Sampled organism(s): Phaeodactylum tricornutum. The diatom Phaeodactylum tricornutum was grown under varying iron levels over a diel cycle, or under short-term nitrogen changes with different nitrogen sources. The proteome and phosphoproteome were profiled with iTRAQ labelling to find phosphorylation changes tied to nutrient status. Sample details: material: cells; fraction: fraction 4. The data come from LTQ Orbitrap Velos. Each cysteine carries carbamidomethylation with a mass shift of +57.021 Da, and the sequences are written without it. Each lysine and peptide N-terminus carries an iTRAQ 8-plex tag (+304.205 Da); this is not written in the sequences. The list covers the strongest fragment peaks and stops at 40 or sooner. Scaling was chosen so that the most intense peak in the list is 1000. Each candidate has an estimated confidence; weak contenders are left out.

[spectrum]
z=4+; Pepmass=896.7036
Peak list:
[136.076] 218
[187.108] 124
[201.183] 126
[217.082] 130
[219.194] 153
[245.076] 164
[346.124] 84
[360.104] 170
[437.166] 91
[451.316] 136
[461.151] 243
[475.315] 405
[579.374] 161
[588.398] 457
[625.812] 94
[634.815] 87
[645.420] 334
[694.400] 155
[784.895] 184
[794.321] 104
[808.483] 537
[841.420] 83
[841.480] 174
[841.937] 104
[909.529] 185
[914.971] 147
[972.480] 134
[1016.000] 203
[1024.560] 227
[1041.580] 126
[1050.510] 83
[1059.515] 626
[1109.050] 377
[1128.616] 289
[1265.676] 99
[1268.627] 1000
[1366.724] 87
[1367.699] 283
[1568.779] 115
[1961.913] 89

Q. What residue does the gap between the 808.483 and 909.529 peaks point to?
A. Difference 101.046, in line with threonine (T) (residue mass 101.048).

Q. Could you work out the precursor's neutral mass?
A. Using (m/z − 1.00728) × 4, the mass is 3582.785 Da.

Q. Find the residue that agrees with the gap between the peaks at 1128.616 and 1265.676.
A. With a residue mass of 137.059, histidine (H) matches the gap of 137.060.

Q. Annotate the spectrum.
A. y1 = 451.316, y2 = 579.374, y3 = 694.400, y6 = 1041.580, y7 = 1128.616, y8 = 1265.676, y9 = 1366.724, y11 = 1568.779, y11++ = 784.895, y13++ = 914.971, y14++ = 972.480, y15++ = 1016.000, y16++ = 1059.515, y17++ = 1109.050, b2 = 475.315, b3 = 588.398, b4 = 645.420, b5 = 808.483, b6 = 909.529, b7 = 1024.560, b9 = 1268.627, b10 = 1367.699, y16-H2O++ = 1050.510, internal VS = 187.108, internal TD = 217.082, internal DE = 245.076, internal TDE = 346.124, internal DED = 360.104, internal GYTD = 437.166, internal TDED = 461.151, Imm-Y = 136.076

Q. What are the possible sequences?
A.
1. GILGYTDEDVVSSDFISDTHSSIFDQK (confidence 0.99)

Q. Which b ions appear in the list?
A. b2, b3, b4, b5, b6, b7, b9 and b10.

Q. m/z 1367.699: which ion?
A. m/z: 1367.699 | Ion: b10 | Description: the first 10 residues (GILGYTDEDV), charge 1+